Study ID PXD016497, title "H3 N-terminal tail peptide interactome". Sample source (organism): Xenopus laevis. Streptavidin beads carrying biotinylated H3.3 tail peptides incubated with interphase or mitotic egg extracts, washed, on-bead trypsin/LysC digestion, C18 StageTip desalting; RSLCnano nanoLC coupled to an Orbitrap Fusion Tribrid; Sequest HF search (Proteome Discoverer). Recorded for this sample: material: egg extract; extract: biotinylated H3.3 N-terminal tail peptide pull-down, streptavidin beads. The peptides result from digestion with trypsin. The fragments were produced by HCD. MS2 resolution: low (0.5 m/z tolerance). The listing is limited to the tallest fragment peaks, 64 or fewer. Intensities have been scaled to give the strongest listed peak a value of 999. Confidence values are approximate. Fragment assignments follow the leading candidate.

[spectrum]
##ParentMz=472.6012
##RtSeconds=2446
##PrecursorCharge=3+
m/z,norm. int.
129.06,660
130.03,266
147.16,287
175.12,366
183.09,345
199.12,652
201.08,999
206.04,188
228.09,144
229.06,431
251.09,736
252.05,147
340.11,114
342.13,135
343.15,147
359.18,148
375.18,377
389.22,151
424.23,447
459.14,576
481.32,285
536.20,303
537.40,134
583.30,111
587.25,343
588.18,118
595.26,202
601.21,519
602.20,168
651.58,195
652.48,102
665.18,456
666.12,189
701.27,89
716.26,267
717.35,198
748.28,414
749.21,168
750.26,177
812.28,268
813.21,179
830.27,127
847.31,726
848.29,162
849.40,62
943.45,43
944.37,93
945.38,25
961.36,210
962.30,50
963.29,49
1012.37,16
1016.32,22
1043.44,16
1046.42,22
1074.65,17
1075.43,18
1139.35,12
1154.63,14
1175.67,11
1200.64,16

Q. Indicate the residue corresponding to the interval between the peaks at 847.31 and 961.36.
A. Subtraction gives 114.05, which matches the residue mass of asparagine (N) (114.04).

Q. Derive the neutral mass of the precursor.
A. 1414.782 Da, the result of (m/z minus 1.00728) times 3.

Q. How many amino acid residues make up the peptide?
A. 12 amino acid residues.

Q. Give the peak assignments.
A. y1 (147.16), y4 (459.14), y5 (587.25), y6 (750.26), y6³⁺ (251.09), y7 (847.31), y7²⁺ (424.23), y8 (961.36), y8²⁺ (481.32), y10²⁺ (595.26), y11²⁺ (651.58), b3 (342.13), b4²⁺ (228.09), y1-H2O (129.06), y8-H2O (943.45), y8-NH3 (944.37), a2 (199.12), y5 13C (588.18), y7 13C (848.29), y8-NH3 13C (945.38), y8 13C (962.30)

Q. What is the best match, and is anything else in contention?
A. LLDINPYKPSQK
Certainty: 0.99